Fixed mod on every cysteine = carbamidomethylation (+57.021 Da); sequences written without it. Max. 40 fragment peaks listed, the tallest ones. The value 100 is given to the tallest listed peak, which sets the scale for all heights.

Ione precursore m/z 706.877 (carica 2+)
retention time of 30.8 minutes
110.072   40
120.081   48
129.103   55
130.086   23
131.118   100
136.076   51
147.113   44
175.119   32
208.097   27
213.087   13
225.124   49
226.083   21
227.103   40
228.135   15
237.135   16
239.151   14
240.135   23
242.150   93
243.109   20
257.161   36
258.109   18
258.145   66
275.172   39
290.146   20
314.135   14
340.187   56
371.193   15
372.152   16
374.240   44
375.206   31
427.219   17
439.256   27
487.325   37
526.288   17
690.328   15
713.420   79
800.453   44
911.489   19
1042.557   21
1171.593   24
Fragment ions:
y1 +K	147.113
y2 +Q	275.172
y3 +V	374.240
y4 +L	487.325
y6 +PE	713.420
y7 +S	800.453
y9 +NQ	1042.557
y10 +E	1171.593
b2 +LQ	242.150
b3 +E	371.193
y1-H2O	129.103
y1-NH3	130.086
y2-H2O	257.161
y2-NH3	258.145
y8-NH3	911.489
b2-NH3	225.124
int. PE	227.103
int. VQ	228.135
int. NQ	243.109
int. QE	258.109
int. SPE	314.135
int. PEL	340.187
int. QEN	372.152
int. SPEL	427.219
int. PELV	439.256
Best candidate: LQENQSPELVQK - almost certain
Elemental formula: C60H101N17O22 | Explained intensity: 66% | Bonds covered: 8 of 11 | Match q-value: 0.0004 | From protein: Protein OS-9 (Os9, Q8K2C7) | Location: 509-520 | Species: Mus musculus | Precursor neutral mass: 1411.739 Da

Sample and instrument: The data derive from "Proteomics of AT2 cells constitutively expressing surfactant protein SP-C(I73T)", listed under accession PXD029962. The biological source of the sample is Mus musculus. The sample: strain: C57BL/6J; material: isolated lung alveolar type 2 cells; genotype: Sftpc I73T knock-in with Emc3 deletion in AT2 cells (I73T/CreERT;Emc3 flox/flox). Digestion: trypsin. Fragmentation by HCD; spectra measured on Q Exactive HF.